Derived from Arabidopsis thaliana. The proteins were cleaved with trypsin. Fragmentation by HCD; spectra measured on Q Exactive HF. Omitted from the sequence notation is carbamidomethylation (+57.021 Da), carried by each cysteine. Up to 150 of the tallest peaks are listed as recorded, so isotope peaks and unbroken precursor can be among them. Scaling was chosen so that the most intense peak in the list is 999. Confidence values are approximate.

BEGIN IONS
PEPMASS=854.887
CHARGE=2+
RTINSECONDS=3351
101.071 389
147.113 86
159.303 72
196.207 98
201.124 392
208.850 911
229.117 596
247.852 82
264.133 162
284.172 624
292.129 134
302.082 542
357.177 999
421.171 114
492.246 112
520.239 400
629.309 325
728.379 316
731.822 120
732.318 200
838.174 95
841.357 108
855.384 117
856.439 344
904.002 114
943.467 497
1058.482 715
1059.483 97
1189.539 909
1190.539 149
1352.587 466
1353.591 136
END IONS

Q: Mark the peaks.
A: 101.071: Q immonium, 147.113: y1, 201.124: a2, 229.117: b2, 264.133: internal QY-CO, 284.172: y2, 292.129: internal QY, 357.177: b3, 421.171: internal EQY, 492.246: a4, 520.239: b4, 629.309: y5, 728.379: y6, 731.822: y13-H2O(2+), 732.318: y13-NH3(2+), 943.467: y9, 1058.482: y10, 1059.483: y10 isotope, 1189.539: y11, 1190.539: y11 isotope, 1352.587: y12, 1353.591: y12 isotope

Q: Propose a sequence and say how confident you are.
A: VEQYMDSGAVDMVHK
Confidence in the match: 99%

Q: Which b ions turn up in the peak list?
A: b2, b3 and b4.

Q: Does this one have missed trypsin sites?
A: No missed cleavages.

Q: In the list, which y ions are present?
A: y1, y2, y5, y6, y9, y10, y11 and y12.